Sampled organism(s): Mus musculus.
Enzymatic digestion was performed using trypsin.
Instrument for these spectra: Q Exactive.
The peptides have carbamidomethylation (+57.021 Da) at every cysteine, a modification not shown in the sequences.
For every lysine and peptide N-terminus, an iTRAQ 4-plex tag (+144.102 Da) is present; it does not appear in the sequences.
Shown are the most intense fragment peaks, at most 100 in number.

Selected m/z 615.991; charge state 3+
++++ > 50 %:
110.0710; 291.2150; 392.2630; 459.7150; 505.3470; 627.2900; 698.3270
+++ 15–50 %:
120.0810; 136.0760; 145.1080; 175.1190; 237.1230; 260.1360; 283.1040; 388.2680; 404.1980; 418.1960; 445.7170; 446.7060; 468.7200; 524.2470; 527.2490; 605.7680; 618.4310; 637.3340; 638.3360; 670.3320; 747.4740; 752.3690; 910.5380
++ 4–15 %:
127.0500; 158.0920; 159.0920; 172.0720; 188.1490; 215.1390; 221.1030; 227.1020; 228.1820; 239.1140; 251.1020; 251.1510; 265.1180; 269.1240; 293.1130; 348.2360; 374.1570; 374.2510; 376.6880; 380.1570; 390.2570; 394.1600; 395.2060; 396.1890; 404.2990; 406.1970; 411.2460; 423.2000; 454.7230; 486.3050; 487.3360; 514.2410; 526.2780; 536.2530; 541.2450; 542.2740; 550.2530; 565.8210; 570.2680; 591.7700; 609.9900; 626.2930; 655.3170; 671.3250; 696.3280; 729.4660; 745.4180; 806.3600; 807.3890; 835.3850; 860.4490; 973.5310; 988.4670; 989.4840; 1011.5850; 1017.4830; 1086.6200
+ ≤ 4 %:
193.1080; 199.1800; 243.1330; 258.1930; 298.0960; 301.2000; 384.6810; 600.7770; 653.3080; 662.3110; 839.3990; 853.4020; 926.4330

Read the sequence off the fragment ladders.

The 3+ precursor at m/z 615.991 corresponds to a neutral mass of 1844.951 Da.

y ions in order from the C-terminus, measured from water plus a proton (19.018):
y1 291.2150: +272.1972 = K(+144.10)
y2 392.2630: +101.0480 = T
y3 505.3470: +113.0840 = L/I
y4 618.4310: +113.0840 = L/I
y5 747.4740: +129.0430 = E
y6 910.5380: +163.0640 = Y
y7 1011.5850: +101.0470 = T
The whole peptide (MH+) lies 834.37 above the last y ion, matching a stretch of undetermined residues

b series, read from the N-terminus, beginning at a proton (1.007):
b1 260.1360: +259.1287 = D with the terminal +144.10
b2 423.2000: +163.0640 = Y
b3 570.2680: +147.0680 = F
b4 627.2900: +57.0220 = G
b5 698.3270: +71.0370 = A
b6 835.3850: +137.0580 = H

Peptide matched to the spectrum: DYFGAHTYELLTK, computed mass 1844.955 Da. Note that the steps do not separate L from I.

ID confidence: high, 99%
Annotated peaks:
mz,ion
110.0710,immonium H
120.0810,immonium F
136.0760,immonium Y
145.1080,cleaved tag
215.1390,int(LT)
221.1030,int(HT-H2O)
237.1230,int(TY-CO)
239.1140,int(HT)
243.1330,int(EL)
260.1360,b1
265.1180,int(TY)
291.2150,y1
293.1130,int(YE)
374.2510,y2-H2O
392.2630,y2
394.1600,int(TYE)
395.2060,a2
406.1970,int(YEL)
418.1960,b6++
423.2000,b2
459.7150,b7-H2O++
468.7200,b7++
487.3360,y3-H2O
505.3470,y3
541.2450,b8-H2O++
542.2740,a3
550.2530,b8++
565.8210,y8-H2O++
570.2680,b3
605.7680,b9-H2O++
609.9900,precursor-H2O+++
618.4310,y4
627.2900,b4
662.3110,b10-H2O++
670.3320,a5
698.3270,b5
729.4660,y5-H2O
747.4740,y5
807.3890,a6
835.3850,b6
910.5380,y6
1011.5850,y7